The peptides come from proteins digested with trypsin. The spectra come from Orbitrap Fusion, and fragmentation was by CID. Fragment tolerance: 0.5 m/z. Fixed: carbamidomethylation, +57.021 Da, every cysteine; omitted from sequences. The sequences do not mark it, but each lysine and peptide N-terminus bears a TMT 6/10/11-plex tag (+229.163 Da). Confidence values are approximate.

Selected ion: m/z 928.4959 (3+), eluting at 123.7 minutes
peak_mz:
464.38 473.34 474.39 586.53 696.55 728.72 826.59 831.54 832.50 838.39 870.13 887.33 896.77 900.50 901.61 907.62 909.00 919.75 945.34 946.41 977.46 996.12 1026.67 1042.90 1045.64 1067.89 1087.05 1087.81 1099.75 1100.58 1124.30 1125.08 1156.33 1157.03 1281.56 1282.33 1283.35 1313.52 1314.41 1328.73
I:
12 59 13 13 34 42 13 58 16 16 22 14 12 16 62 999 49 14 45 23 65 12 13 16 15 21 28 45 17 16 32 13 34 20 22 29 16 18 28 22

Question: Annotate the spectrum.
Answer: 473.34 [y2 +PK]; 831.54 [y5 +MNL]; 1328.73 [y10]; 1087.05 [y16++]; 728.72 [b9++]; 870.13 [b12++ +GPE]; 1156.33 [b17++]; 474.39 [y2 isotope]; 832.50 [y5 isotope]

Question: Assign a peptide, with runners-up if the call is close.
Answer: FSM[Oxidation]PGFKGEGPEVDMNLPK 99%

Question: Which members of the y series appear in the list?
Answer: y2, y5, y10 and y16.

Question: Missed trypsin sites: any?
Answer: Cleavage was missed after K7, for a total of 1.

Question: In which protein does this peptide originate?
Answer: Neuroblast differentiation-associated protein AHNAK (AHNAK, Q09666), residues 1518 to 1536.

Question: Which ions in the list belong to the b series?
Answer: b9, b12 and b17.